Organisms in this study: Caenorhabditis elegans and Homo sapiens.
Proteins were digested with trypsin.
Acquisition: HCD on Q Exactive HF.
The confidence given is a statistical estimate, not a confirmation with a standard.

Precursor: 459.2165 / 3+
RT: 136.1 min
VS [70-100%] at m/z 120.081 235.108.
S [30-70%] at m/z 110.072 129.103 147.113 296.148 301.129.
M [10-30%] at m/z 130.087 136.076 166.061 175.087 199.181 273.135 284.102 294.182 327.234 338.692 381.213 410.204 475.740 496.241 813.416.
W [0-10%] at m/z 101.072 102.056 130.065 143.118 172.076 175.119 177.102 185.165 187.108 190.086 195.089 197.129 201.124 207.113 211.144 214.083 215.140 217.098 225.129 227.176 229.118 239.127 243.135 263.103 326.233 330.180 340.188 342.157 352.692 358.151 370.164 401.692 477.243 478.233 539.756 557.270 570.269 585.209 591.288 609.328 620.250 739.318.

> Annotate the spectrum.
y1 +K at 147.113, y2 +F at 294.182, y3 +S at 381.213, y4 +D at 496.241, y5 +I at 609.328, y7 +GF at 813.416, y8^2 +H at 475.740, y9^2 +Y at 557.270, b2 +DF at 263.103, b5 +YHG at 620.250, y1-18 at 129.103, y1-17 at 130.087, y4-18 at 478.233, a2 at 235.108, HG internal at 195.089, ID-28 internal at 201.124, ID internal at 229.118, YH-28 internal at 273.135, YH internal at 301.129, HGF internal at 342.157, YHG internal at 358.151, immonium H at 110.072, immonium F at 120.081, immonium Y at 136.076

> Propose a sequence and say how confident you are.
#1 DFYHGFIDSFK, probability 0.99

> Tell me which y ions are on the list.
y1, y2, y3, y4, y5, y7, y8 and y9.

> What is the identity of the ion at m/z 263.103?
At m/z 263.103 the ion is b2, which denotes the first 2 residues (DF), charge 1+.

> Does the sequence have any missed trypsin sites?
No.

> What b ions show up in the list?
b2 and b5.